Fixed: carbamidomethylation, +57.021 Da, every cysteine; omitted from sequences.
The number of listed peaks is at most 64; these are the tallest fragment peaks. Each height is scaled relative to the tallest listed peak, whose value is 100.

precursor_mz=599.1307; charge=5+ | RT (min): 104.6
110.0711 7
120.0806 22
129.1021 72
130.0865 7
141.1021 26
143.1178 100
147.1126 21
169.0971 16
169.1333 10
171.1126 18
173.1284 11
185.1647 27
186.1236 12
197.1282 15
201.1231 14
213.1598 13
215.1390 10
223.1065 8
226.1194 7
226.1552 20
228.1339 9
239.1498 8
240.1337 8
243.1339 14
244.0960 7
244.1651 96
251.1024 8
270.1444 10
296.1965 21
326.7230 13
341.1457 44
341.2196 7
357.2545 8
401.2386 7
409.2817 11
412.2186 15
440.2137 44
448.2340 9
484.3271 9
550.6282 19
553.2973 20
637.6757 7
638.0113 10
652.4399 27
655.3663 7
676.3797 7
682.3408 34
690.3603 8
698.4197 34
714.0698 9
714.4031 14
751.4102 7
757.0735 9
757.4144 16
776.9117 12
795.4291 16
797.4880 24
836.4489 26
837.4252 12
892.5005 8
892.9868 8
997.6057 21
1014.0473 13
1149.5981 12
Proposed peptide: GLPAGDVLELVQKPHEGPGEMGKPVVIPK - good
Calculated monoisotopic mass: 2990.6263 Da
Mass error: -3.1 ppm
Share of listed intensity explained: 53%
Backbone bonds with an ion: 8 of 28
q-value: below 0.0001
Observed mass: 2990.617 Da
Residues whose order the peaks leave open: G1-L2, P3-E9, V11-K13, P14-K23, P24-V26
Labelled peaks: 143.12 a2; 244.17 y2; 129.10 y1-H2O; 341.15 int PAGD; 440.21 int PAGDV; 652.44 y6; 836.45 y16++; 296.20 int PVV; 147.11 y1; 226.16 y2-H2O; 553.30 int PAGDVL; 171.11 b2; 714.40 y20+++ isotope; 326.72 y6++; 1014.05 y19++; 409.28 int PVVI; 714.07 y20+++; 357.25 y3; 130.09 y1-NH3; 676.38 y19+++; 110.07 immonium H; 341.22 int LVQ; 226.12 int PAG

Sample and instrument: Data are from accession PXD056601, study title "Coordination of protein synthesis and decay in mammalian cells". Origin (species): Mus musculus. Digest: trypsin. Fragmentation by HCD; spectra measured on Orbitrap Exploris 480.